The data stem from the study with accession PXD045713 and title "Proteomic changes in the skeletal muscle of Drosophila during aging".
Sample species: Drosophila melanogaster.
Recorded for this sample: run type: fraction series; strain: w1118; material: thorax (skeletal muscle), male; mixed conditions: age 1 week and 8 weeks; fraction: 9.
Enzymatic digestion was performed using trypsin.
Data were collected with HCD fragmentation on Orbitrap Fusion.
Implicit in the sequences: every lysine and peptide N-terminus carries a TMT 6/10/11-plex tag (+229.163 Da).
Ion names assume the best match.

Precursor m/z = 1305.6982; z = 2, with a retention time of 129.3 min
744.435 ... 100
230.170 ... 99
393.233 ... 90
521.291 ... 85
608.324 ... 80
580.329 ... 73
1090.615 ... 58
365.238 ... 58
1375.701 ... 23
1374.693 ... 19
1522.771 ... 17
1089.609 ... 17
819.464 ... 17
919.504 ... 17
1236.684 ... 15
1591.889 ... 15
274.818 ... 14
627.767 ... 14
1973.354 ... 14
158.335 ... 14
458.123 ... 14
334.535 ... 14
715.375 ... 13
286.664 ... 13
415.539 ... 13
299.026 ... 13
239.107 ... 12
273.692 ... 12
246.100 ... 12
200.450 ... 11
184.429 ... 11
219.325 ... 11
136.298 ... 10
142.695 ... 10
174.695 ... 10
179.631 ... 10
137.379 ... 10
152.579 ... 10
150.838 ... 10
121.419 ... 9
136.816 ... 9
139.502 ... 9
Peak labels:
mz,ion
230.170,whole tag
365.238,a1
393.233,b1
521.291,b2
580.329,a3
608.324,b3
744.435,y7
919.504,b6
1089.609,b8
1236.684,b9
1374.693,y13
1375.701,y13 isotope
Peptide matches:
1. YQSPITGLFPVMSTDQVVGSVR (confidence 0.90)
Intensity explained: 62%; Backbone bonds with an ion: 7 of 21; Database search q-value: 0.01